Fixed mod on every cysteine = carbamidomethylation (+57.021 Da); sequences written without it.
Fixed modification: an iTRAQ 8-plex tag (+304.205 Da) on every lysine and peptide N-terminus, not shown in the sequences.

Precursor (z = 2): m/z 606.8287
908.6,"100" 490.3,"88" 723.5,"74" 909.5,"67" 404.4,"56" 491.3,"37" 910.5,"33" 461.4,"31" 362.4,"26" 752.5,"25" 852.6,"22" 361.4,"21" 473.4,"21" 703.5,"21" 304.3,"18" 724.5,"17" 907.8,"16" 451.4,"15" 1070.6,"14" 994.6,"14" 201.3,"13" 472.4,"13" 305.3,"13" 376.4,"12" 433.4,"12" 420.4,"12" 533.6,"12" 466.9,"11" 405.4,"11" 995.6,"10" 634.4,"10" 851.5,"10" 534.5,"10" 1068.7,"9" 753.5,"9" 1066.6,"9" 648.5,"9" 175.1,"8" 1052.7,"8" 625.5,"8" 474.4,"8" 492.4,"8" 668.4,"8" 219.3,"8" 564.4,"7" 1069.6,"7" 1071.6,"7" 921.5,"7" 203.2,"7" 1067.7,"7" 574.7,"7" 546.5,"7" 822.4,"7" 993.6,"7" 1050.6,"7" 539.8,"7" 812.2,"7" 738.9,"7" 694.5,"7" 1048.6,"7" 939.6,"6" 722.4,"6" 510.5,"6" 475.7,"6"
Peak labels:
175.1	y1
361.4	y3
490.3	y4
752.5	y6
851.5	y7
362.4	b1
461.4	b2
723.5	b4
852.6	b5
939.6	b6
472.4	y4-H2O
473.4	y4-NH3
921.5	b6-H2O
433.4	a2
474.4	y4-NH3 M+1
491.3	y4 M+1
724.5	b4 M+1
753.5	y6 M+1
First choice: GVFDESVR
Posterior probability: 0.98
Mods: only the fixed ones; Elemental formula: C46[13C]7H85N14[15N]O17; Theoretical neutral mass: 1211.6453 Da; Mass error: -2.0 ppm; Bonds covered: 6 of 7; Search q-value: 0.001; From protein: Similar to RIKEN cDNA 1110055N21 (Predicted) (Ints5, A6HZX2); Position in protein: 79-86; Observed mass: 1211.643 Da; Order not shown by the fragments: F3-D4

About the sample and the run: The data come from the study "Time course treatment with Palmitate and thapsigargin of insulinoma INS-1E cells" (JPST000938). Derived from Rattus rattus. Experimental condition: material: INS-1E insulinoma cells; strain: INS-1E. Cleavage enzyme: trypsin. Precursors were fragmented using CID; instrument: LTQ Orbitrap Velos. Low-resolution MS/MS; allow 0.5 m/z on fragment masses.